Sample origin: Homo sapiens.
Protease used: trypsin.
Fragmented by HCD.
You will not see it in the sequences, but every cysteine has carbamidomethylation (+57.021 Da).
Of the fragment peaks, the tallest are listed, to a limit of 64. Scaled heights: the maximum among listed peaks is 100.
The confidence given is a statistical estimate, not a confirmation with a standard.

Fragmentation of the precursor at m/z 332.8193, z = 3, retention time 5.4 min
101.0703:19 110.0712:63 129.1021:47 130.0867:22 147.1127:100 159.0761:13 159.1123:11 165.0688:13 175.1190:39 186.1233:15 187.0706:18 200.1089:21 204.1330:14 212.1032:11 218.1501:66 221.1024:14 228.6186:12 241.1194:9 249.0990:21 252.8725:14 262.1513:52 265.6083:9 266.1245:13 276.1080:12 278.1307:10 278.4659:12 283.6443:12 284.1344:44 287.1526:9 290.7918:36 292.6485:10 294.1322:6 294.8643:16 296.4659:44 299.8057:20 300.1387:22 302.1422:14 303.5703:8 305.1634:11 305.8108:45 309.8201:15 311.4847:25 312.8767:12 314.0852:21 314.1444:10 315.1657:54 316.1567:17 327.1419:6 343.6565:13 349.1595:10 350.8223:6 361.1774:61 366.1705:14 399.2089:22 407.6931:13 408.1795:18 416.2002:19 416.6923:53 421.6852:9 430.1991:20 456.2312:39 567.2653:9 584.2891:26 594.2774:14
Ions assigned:
y1 +R: 175.1190
y2 +S: 262.1513
y3 +H: 399.2089
y3++: 200.1089
y4 +G: 456.2312
y4++: 228.6186
y5 +Q: 584.2891
y5++: 292.6485
y6++ +H: 361.1774
y6+++: 241.1194
y5-NH3: 567.2653
y5-H2O++: 283.6443
y5-NH3++: 284.1344
y7-H2O++: 416.2002
y7-NH3++: 416.6923
b2-CH4SO: 212.1032
b3-CH4SO: 349.1595
precursor-CH4SO+++: 311.4847
precursor-NH3+++: 327.1419
imm Q: 101.0703
imm H: 110.0712
Candidates, best first:
* M(ox)QHQGHSR, secure
Modified residues: oxidation on M1 | Formula: C38H61N17O13S | Intensity explained: 39% | Bonds covered: 6 of 7 | Organism: Homo sapiens | Precursor neutral mass: 995.436 Da